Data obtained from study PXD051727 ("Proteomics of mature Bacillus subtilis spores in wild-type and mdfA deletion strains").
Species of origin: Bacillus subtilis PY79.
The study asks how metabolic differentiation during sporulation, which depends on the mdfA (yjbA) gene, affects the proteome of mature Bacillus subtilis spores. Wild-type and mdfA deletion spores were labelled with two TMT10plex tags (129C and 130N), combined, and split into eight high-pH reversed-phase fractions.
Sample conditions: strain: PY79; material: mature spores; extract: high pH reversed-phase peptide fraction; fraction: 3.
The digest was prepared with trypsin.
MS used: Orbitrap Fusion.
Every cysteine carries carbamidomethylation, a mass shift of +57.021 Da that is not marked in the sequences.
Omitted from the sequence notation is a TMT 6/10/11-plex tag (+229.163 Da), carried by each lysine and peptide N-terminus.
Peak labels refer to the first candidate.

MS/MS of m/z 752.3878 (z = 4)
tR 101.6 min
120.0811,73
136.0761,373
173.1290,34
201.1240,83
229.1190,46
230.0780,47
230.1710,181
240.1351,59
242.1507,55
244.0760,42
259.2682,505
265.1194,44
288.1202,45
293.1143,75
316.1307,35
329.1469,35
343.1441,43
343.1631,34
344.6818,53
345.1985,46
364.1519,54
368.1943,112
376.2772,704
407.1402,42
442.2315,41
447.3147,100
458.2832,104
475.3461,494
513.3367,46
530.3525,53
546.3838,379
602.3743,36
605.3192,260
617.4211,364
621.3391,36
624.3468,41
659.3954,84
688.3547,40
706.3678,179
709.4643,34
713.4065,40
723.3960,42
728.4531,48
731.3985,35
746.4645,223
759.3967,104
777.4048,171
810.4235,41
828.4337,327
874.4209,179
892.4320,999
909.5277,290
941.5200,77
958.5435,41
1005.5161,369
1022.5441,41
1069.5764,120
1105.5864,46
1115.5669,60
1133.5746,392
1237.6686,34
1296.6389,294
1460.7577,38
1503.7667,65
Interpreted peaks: 136.0761 is Imm-Y | 173.1290 is internal-TV-CO | 201.1240 is internal-TV | 229.1190 is internal-DL | 230.0780 is internal-DN | 230.1710 is intact tag | 242.1507 is internal-LQ | 265.1194 is internal-YE-CO | 288.1202 is internal-TAD | 293.1143 is internal-YE | 329.1469 is internal-DNV | 343.1631 is internal-LDN | 345.1985 is b1 | 364.1519 is internal-YEA | 376.2772 is y1 | 442.2315 is internal-VLDN | 458.2832 is b2 | 475.3461 is y2 | 546.3838 is y3 | 605.3192 is b3 | 617.4211 is y4 | 688.3547 is b4-H2O | 706.3678 is b4 | 713.4065 is b5-CH4SO | 728.4531 is y5-H2O | 746.4645 is y5 | 759.3967 is b5-H2O | 777.4048 is b5 | 828.4337 is b6-CH4SO | 874.4209 is b6-H2O | 892.4320 is b6 | 909.5277 is y6 | 941.5200 is b7-CH4SO | 1005.5161 is b7 | 1069.5764 is b8-CH4SO | 1105.5864 is a8 | 1115.5669 is y17²⁺ | 1133.5746 is b8 | 1237.6686 is y9 | 1296.6389 is b9 | 1503.7667 is parent²⁺
Proposed peptide: DLM(ox)TADLQYCTVLDNVYEAAVK 99%
PTMs: oxidation on M3
Chemical formula: C126[13C]8H214N28[15N]2O43S2
Monoisotopic mass: 3005.5132 Da
Precursor error: +3.0 ppm
Matched intensity: 82%
Bonds covered: 16 of 21
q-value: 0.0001
Protein match: Uncharacterized protein YlbB (ylbB, O34682)
Organism: Bacillus subtilis